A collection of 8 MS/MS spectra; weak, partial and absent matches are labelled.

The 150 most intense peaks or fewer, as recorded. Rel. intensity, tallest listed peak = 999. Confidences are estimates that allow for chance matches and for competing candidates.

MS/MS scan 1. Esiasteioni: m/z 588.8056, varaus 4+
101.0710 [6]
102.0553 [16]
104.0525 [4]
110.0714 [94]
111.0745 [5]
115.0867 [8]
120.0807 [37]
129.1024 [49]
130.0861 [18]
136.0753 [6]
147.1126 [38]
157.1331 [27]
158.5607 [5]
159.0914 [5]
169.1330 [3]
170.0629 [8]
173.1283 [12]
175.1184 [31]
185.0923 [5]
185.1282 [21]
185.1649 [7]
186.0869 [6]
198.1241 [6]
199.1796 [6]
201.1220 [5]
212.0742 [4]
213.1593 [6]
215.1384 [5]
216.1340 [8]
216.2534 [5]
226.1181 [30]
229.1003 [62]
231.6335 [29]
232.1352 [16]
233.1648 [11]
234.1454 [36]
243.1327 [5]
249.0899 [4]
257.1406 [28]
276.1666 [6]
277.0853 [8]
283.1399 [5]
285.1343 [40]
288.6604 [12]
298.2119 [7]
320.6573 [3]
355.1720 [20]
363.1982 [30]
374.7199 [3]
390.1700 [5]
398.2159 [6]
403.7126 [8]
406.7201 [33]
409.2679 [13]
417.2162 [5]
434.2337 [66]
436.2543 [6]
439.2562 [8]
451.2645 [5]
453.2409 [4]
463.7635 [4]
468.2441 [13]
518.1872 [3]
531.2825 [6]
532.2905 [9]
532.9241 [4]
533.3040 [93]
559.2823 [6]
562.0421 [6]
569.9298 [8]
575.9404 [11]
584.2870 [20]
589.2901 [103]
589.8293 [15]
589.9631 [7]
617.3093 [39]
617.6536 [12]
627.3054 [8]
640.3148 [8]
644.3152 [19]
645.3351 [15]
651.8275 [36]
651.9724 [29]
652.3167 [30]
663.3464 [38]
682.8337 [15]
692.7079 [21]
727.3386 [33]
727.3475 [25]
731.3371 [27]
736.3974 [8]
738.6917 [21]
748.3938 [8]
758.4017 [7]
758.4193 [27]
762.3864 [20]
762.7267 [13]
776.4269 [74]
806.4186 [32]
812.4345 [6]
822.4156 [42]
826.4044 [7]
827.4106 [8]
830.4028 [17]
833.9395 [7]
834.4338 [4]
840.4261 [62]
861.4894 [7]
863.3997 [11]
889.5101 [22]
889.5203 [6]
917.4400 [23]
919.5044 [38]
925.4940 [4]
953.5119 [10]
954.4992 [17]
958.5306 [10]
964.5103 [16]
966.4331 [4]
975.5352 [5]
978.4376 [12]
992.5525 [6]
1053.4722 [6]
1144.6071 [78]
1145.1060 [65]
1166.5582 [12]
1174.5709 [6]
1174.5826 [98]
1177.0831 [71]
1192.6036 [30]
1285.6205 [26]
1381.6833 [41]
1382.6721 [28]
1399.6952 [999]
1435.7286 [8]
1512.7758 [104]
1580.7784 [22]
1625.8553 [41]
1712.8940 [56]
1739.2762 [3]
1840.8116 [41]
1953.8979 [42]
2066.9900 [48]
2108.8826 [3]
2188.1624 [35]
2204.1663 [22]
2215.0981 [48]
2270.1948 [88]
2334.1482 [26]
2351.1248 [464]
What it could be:
* M(ox)ELLHSLLPQGPDRWESLSK	90%
PTMs: oxidation on M1 | Bond coverage: 12 of 19 | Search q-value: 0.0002
Assignments: 147.1126 y1 +K, 234.1454 y2 +S, 453.2409 y7^2, 559.2823 y9^2 +PD, 1174.5826 y10 +G, 651.8275 y11^2 +Q, 1399.6952 y12 +P, 1512.7758 y13 +L, 1625.8553 y14 +L, 1712.8940 y15 +S, 692.7079 y18^3 +LLH, 277.0853 b2 +M(ox)E, 390.1700 b3 +L, 640.3148 b5 +LH, 320.6573 b5^2, 727.3475 b6 +S, 840.4261 b7 +L, 953.5119 b8 +L, 129.1024 y1-H2O, 130.0861 y1-NH3, 216.1340 y2-H2O, 1285.6205 y11-NH3, 1381.6833 y12-H2O, 439.2562 b4-CH4SO, 663.3464 b6-CH4SO, 355.1720 b6-H2O^2, 776.4269 b7-CH4SO, 822.4156 b7-H2O, 889.5101 b8-CH4SO, 249.0899 a2, 812.4345 a7, 173.1283 int. SL-CO, 186.0869 int. QG, 198.1241 int. PQ-CO, 201.1220 int. SL, 215.1384 int. EL-CO, 226.1181 int. PQ, 243.1327 int. EL, 283.1399 int. PQG, 451.2645 int. LLHS, 101.0710 imm. Q, 102.0553 imm. E, 104.0525 imm. M, 110.0714 imm. H, 159.0914 imm. W, 111.0745 imm. H iso1

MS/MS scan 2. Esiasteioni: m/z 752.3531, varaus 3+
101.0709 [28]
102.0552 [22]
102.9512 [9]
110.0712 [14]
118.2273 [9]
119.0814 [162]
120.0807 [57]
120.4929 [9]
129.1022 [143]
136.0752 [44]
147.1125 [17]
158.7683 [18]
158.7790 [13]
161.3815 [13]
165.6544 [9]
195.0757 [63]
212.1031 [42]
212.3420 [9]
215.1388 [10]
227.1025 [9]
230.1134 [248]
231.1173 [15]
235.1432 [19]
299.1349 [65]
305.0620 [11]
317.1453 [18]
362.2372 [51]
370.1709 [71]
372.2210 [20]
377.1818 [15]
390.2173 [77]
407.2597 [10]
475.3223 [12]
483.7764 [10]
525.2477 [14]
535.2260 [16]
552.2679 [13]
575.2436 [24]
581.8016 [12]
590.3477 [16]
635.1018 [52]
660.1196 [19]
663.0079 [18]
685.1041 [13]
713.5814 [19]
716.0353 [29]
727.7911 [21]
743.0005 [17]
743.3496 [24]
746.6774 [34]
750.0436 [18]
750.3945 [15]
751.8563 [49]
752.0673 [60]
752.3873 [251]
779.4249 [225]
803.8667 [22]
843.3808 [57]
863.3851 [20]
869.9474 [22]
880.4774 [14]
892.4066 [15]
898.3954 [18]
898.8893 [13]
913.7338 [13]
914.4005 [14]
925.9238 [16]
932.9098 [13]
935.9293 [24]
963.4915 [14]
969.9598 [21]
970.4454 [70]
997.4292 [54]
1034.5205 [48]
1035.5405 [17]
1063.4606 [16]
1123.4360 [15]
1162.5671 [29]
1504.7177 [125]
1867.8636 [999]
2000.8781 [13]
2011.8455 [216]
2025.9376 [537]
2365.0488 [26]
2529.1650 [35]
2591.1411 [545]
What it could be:
* TQSAPNFTDMQANC(cam)VDISKK	99%
PTMs: carbamidomethylation on C14 | Bond coverage: 10 of 19 | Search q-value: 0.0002
Assignments: 147.1125 y1 +K, 362.2372 y3 +SK, 475.3223 y4 +I, 590.3477 y5 +D, 963.4915 y8 +NC(cam)V, 1034.5205 y9 +A, 1162.5671 y10 +Q, 581.8016 y10^2, 1867.8636 y16, 969.9598 y17^2 +A, 2025.9376 y18 +S, 230.1134 b2 +TQ, 317.1453 b3 +S, 129.1022 y1-H2O, 925.9238 y16-NH3^2, 212.1031 b2-H2O, 299.1349 b3-H2O, 370.1709 b4-H2O, 746.6774 precursor-NH3^3, 575.2436 int. PNFTD, 101.0709 imm. Q, 120.0807 imm. F, 231.1173 b2 iso1

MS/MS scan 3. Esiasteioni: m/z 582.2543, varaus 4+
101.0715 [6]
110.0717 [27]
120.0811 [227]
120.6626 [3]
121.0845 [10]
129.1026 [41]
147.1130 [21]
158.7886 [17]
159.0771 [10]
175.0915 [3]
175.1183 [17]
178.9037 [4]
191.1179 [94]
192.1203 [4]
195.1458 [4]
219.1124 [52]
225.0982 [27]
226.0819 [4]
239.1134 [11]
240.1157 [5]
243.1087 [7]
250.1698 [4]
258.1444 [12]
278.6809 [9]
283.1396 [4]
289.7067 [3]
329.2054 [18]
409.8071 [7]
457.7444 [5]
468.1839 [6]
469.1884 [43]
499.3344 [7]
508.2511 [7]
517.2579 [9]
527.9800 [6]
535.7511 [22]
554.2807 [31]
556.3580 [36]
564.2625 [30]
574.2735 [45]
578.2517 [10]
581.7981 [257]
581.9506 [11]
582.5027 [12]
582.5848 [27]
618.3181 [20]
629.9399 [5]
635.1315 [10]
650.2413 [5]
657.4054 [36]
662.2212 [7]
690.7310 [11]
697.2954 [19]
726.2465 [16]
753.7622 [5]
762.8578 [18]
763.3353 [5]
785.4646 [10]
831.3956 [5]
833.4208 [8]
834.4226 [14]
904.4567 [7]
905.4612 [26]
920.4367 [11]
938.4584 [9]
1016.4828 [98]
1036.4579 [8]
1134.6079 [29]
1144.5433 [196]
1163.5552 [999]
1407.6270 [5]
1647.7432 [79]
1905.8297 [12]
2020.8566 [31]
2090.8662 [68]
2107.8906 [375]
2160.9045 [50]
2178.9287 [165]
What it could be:
* FASDDEHDEHDENGATGPVKR	90%
PTMs: none | Bond coverage: 10 of 20 | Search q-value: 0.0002
Assignments: 175.1183 y1 +R, 499.3344 y4 +PVK, 250.1698 y4^2, 556.3580 y5 +G, 278.6809 y5^2, 657.4054 y6 +T, 329.2054 y6^2, 785.4646 y8 +GA, 762.8578 y14^2, 1905.8297 y17 +DEH, 2020.8566 y18 +D, 2107.8906 y19 +S, 2178.9287 y20 +A, 219.1124 b2 +FA, 2090.8662 y19-NH3, 2160.9045 y20-H2O, 191.1179 a2, 159.0771 int. AS, 243.1087 int. NGA, 110.0717 imm. H, 120.0811 imm. F, 121.0845 imm. F iso1, 192.1203 a2 iso1

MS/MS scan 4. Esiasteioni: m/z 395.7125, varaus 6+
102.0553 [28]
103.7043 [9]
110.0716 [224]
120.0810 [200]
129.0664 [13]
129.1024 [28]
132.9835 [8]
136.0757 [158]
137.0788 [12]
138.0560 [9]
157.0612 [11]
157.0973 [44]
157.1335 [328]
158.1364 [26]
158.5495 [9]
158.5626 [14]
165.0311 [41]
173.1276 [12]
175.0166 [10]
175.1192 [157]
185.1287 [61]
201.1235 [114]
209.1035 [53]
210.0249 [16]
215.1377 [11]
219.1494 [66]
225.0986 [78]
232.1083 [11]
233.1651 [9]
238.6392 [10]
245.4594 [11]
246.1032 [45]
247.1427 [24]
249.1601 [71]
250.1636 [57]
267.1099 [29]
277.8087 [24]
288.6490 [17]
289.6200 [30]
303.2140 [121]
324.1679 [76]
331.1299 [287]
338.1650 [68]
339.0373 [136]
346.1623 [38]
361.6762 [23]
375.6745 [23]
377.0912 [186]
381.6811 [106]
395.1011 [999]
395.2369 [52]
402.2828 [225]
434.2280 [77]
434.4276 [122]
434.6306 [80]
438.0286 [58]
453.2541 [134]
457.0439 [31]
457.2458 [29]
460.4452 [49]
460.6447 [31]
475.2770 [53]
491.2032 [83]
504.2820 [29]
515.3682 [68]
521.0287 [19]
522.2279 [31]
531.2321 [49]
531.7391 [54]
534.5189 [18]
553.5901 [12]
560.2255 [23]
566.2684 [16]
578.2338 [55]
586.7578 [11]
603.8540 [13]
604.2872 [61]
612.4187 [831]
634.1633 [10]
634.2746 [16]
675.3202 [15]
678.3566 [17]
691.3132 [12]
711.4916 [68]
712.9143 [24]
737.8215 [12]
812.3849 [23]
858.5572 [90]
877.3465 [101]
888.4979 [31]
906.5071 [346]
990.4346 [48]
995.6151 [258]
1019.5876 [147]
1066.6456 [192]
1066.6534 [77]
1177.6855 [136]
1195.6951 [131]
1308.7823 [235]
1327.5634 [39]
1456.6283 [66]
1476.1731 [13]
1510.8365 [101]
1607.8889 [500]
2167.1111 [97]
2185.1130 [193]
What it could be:
* AISHEHSPSDLEAHFVPLVKR	99%
PTMs: none | Bond coverage: 16 of 20 | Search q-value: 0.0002
Assignments: 175.1192 y1 +R, 303.2140 y2 +K, 402.2828 y3 +V, 515.3682 y4 +L, 612.4187 y5 +P, 711.4916 y6 +V, 858.5572 y7 +F, 995.6151 y8 +H, 1066.6534 y9 +A, 1195.6951 y10 +E, 1308.7823 y11 +L, 475.2770 y12^3 +D, 1510.8365 y13 +S, 504.2820 y13^3, 1607.8889 y14 +P, 2185.1130 y19, 185.1287 b2 +AI, 675.3202 b6, 338.1650 b6^2, 381.6811 b7^2 +S, 531.2321 b10^2 +PSD, 553.5901 b15^3, 1177.6855 y10-H2O, 2167.1111 y19-H2O, 522.2279 b10-H2O^2, 157.1335 a2, 173.1276 int. IS-CO, 201.1235 int. IS, 209.1035 int. AH, 219.1494 int. FV-CO, 225.0986 int. SH, 247.1427 int. FV, 267.1099 int. HE, 491.2032 int. SHEH, 102.0553 imm. E, 110.0716 imm. H, 120.0810 imm. F, 158.1364 a2 iso1

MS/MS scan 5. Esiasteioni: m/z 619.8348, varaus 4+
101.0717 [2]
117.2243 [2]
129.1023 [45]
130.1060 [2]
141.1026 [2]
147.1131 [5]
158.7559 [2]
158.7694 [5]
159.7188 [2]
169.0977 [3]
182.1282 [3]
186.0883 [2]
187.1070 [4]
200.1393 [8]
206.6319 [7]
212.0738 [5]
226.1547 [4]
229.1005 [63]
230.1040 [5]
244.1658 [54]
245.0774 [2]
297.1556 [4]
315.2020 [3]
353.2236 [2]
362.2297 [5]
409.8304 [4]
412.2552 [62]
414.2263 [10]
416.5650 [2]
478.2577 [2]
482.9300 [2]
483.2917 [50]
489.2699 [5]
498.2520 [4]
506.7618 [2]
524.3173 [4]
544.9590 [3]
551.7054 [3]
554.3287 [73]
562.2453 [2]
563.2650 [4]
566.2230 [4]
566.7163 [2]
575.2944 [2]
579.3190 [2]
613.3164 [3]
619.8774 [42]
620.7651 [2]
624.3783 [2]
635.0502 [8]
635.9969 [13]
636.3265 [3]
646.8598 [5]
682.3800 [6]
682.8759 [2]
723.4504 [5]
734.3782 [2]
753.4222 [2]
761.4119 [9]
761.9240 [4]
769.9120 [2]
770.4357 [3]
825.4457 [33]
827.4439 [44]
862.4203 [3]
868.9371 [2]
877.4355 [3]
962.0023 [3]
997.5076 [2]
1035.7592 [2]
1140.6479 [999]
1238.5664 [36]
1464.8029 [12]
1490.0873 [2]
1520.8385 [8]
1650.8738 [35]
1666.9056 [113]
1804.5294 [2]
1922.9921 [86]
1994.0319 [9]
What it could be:
* SPQPWGHM(ox)LLWTAVLFLAAPPK	60%
Assignments: 147.1131 y1 +K, 244.1658 y2 +P, 412.2552 y4 +AP, 206.6319 y4^2, 483.2917 y5 +A, 1994.0319 b17, 997.5076 b17^2, 129.1023 y1-H2O, 226.1547 y2-H2O, 101.0717 imm. Q, 130.1060 y1-H2O iso1

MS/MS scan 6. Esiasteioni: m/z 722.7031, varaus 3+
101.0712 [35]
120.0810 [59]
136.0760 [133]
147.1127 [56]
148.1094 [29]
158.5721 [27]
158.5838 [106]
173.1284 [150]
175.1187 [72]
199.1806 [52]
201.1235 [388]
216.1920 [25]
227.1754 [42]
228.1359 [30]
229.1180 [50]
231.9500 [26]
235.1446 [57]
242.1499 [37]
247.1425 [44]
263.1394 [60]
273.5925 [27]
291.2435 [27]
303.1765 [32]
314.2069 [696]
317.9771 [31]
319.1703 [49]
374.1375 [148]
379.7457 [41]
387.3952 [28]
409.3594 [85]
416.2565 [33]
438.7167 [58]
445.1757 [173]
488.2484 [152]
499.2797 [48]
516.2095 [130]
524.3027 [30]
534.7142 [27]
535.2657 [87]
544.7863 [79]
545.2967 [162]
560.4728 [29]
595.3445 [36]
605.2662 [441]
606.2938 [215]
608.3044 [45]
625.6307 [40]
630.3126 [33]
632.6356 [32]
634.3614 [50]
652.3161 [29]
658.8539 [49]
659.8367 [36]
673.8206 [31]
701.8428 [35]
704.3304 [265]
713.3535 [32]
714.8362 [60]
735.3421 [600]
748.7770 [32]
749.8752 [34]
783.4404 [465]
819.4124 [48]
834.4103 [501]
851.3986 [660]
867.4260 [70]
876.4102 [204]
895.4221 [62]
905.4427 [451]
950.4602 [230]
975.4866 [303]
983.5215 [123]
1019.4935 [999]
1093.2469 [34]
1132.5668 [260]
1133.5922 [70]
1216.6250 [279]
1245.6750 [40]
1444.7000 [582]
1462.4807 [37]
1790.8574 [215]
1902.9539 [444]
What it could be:
* LEGHNEPVVLQVFVGNDSGR	90%
PTMs: none | Bond coverage: 9 of 19 | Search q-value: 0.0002
Assignments: 175.1187 y1 +R, 319.1703 y3 +SG, 605.2662 y6 +GND, 704.3304 y7 +V, 851.3986 y8 +F, 950.4602 y9 +V, 876.4102 b8, 438.7167 b8^2, 975.4866 b9 +V, 488.2484 b9^2, 544.7863 b10^2 +L, 1216.6250 b11 +Q, 101.0712 imm. Q, 120.0810 imm. F

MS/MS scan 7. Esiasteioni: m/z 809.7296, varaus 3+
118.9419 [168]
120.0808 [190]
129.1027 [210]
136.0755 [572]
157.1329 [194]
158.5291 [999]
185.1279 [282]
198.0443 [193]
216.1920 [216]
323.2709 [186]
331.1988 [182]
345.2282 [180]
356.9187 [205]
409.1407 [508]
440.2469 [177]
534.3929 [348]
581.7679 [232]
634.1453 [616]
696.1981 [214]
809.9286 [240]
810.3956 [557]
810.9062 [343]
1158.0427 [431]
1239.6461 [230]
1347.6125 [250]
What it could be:
* KPKMC(cam)PQLQQYEMHGPEGLR	60%
Assignments: 345.2282 y3 +GLR, 1239.6461 b10, 136.0755 imm. Y

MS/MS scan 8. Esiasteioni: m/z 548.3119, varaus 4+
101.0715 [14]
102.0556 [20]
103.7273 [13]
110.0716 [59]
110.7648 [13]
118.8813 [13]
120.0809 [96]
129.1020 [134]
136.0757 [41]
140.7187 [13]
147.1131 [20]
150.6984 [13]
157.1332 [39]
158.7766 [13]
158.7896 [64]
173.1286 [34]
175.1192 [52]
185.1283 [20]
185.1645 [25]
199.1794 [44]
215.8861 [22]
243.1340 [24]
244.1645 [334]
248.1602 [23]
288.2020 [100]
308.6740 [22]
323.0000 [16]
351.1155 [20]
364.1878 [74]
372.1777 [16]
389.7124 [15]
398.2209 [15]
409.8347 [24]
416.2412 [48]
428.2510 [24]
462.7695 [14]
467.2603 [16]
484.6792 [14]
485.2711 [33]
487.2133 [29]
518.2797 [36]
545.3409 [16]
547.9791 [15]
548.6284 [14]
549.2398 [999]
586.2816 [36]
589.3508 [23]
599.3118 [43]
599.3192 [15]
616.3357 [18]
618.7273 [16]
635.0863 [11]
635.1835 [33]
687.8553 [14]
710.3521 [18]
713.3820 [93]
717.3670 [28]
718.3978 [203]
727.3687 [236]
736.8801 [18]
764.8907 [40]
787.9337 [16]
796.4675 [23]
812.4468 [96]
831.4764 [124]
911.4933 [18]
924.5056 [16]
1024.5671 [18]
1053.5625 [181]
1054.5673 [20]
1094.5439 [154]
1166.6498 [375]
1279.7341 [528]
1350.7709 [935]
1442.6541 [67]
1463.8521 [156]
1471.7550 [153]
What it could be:
* KLDAGNQLALIEELHKEIR	99%
PTMs: none | Bond coverage: 12 of 18 | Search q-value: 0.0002
Assignments: 175.1192 y1 +R, 288.2020 y2 +I, 545.3409 y4 +KE, 462.7695 y7^2 +ELH, 1053.5625 y8 +E, 1166.6498 y9 +I, 1279.7341 y10 +L, 1350.7709 y11 +A, 1463.8521 y12 +L, 796.4675 y13^2 +Q, 428.2510 b4, 485.2711 b5 +G, 599.3118 b6 +N, 727.3687 b7 +Q, 364.1878 b7^2, 911.4933 b9 +LA, 1024.5671 b10 +L, 518.2797 y8-H2O^2, 787.9337 y13-NH3^2, 467.2603 b5-H2O, 710.3521 b7-NH3, 157.1332 int. LA-CO, 185.1283 int. LA, 243.1340 int. IE, 372.1777 int. IEE, 101.0715 imm. Q, 102.0556 imm. E, 110.0716 imm. H, 1054.5673 y8 iso1

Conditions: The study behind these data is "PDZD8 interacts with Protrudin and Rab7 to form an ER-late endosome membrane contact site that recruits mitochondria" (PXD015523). Sample organism: Homo sapiens. The study identifies interaction partners of the ER protein PDZD8 and of Protrudin (ZFYVE27) to characterise an ER–late endosome membrane contact site. Endogenous proteins were immunoprecipitated from crosslinked HCT116 cells with anti-PDZD8 or anti-Protrudin antibodies, or without antibody as control, in three biological replicates each, and analysed by label-free mass spectrometry. Peptides were generated by digestion with trypsin. The experiment used Q Exactive Plus as its mass spectrometer. Fragments with a clear isotope pattern were recalculated as singly charged ions.